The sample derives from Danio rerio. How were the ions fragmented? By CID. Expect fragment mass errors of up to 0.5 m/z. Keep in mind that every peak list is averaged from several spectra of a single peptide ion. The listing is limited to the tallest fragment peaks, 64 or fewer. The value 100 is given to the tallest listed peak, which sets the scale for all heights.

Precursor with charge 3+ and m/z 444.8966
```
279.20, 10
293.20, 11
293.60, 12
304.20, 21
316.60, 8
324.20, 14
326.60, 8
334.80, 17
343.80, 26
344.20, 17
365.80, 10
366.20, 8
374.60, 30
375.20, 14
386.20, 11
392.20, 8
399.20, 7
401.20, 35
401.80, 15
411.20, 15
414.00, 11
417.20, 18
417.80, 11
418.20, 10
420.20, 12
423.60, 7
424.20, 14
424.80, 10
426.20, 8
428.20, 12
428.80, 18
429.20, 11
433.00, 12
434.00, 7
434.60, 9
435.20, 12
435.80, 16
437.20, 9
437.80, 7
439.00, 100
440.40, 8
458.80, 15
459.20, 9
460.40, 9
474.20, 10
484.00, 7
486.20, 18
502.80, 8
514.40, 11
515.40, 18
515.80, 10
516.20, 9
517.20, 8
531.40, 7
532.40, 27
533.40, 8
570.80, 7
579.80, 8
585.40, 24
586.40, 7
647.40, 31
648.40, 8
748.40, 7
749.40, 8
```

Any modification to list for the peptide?
No, none to report.

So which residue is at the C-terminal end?
It is arginine (R).

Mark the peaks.
304.20 -> y2 +ER, 417.20 -> y3 +L, 532.40 -> y4 +D, 647.40 -> y5 +D, 324.20 -> y5²⁺, 748.40 -> y6 +T, 374.60 -> y6²⁺, 424.20 -> y7²⁺ +V, 486.20 -> b4, 585.40 -> b5 +V, 293.20 -> b5²⁺, 343.80 -> b6²⁺ +T, 401.20 -> b7²⁺ +D, 458.80 -> b8²⁺ +D, 579.80 -> b10²⁺ +LE, 399.20 -> y3-H2O, 439.00 -> precursor-H2O³⁺, 533.40 -> y4 isotope, 586.40 -> b5 isotope, 648.40 -> y5 isotope

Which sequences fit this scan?
* SRLEVTDDLER (confidence 99%)

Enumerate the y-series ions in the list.
y2, y3, y4, y5, y6 and y7.